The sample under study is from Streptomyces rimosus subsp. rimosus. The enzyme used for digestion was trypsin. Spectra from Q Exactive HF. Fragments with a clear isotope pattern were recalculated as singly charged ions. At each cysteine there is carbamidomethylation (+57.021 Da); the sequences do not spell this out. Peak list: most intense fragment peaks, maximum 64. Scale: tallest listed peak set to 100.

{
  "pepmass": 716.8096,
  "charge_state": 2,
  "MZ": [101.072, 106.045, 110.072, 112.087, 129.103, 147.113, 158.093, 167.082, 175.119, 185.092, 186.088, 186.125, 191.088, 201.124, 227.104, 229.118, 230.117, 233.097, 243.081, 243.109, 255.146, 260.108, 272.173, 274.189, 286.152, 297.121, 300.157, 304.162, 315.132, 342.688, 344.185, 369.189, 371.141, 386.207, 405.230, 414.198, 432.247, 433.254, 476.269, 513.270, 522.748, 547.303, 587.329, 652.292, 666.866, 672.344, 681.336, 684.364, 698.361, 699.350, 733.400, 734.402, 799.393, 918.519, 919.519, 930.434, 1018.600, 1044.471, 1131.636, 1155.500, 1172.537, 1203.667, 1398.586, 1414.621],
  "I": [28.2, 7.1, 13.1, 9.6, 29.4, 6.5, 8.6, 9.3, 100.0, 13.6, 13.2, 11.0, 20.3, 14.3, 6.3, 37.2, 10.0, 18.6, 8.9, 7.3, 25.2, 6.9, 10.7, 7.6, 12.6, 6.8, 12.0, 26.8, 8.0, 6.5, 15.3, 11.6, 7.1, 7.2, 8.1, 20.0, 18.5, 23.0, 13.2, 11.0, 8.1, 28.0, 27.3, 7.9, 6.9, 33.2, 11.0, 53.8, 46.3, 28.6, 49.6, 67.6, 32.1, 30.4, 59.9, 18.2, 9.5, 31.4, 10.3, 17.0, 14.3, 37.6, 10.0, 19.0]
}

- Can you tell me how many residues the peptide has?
  Its length is 12 residues.

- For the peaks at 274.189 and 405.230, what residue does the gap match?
  The difference is 131.041, which corresponds to methionine (M), residue mass 131.040.

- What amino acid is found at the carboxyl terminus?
  R, that is, arginine.

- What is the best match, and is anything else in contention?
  {"EMQNMDHAAMVR": "confident"}

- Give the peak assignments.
  175.119 [y1]; 684.364 [y6]; 799.393 [y7]; 1044.471 [y9]; 101.072 [imm. Q]; 547.303 [y5]; 233.097 [a2]; 930.434 [y8]; 1155.500 [y10-NH3]; 1172.537 [y10]; 476.269 [y4]; 110.072 [imm. H]; 112.087 [imm. R-NH3]; 243.081 [b2-H2O]; 158.093 [y1-NH3]; 405.230 [y3]; 522.748 [y9++]; 652.292 [y11++]; 274.189 [y2]; 371.141 [b3-H2O]; 342.688 [y6++]

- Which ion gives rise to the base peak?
  The annotation at m/z 175.119 is y1, which stands for the last residue (R), charge 1+.

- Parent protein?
  Enoyl-CoA hydratase echA8 (echA3, A0ABY3YXT7), residues 65 to 76.